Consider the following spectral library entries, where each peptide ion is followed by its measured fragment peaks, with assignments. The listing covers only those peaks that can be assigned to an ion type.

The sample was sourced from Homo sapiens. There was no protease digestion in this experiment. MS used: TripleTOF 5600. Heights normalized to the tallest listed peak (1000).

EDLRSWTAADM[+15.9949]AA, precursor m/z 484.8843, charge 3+
> 159.092: 613 W immonium
> 244.132: 286 y3-CH4SO
> 245.077: 446 b2
> 258.109: 628 int AAD
> 334.107: 681 int ADM[+15.9949]
> 405.139: 393 y4-H2O
> 430.195: 344 y5-CH4SO
> 496.248: 810 b4-H2O
> 501.237: 321 y6-CH4SO
> 583.285: 904 b5-H2O
> 646.791: 347 b11^2+
> 769.369: 658 b6-H2O
> 787.380: 700 b6
> 852.387: 425 y8
> 870.413: 627 b7-H2O
> 888.413: 420 b7
> 941.443: 513 b8-H2O
> 959.456: 303 b8
> 1012.495: 282 b9-H2O
> 1030.503: 284 b9
> 1127.516: 295 b10-H2O
> 1145.527: 670 b10
> 1452.651: 1000 parent
Match confidence: near certain, 99%

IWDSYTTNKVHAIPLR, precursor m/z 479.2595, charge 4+
> 110.074: 221 H immonium
> 136.076: 460 Y immonium
> 159.090: 456 W immonium
> 175.116: 100 y1
> 272.174: 366 a2
> 300.173: 179 b2
> 302.109: 100 int WD
> 308.169: 164 int VHA
> 322.185: 84 int HAI
> 367.243: 106 y3-H2O
> 385.255: 966 y3
> 498.341: 298 y4
> 569.383: 757 y5
> 600.987: 589 y15^3+
> 625.375: 280 y11^2+
> 706.436: 1000 y6
> 805.501: 463 y7
> 807.927: 142 y14^2+
> 933.580: 226 y8
> 1047.632: 168 y9
> 1148.673: 261 y10
> 1249.739: 253 y11
> 1412.837: 169 y12
> 1499.854: 298 y13
> 1614.874: 686 y14
> 1782.906: 158 y15-H2O
> 1783.898: 449 y15-NH3
Match confidence: near certain, 99%

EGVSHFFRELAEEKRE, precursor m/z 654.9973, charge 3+
> 110.071: 898 H immonium
> 169.063: 394 b2-H2O
> 432.252: 526 y3
> 492.219: 310 b5-H2O
> 561.291: 219 y4
> 649.333: 583 parent-NH3^3+
> 657.312: 240 b6
> 690.359: 305 y5
> 761.375: 478 y6
> 874.458: 440 y7
> 1142.610: 236 y9-NH3
> 1159.599: 301 y9
> 1453.752: 808 y11
> 1590.810: 360 y12
> 1677.837: 1000 y13
Match confidence: near certain, 99%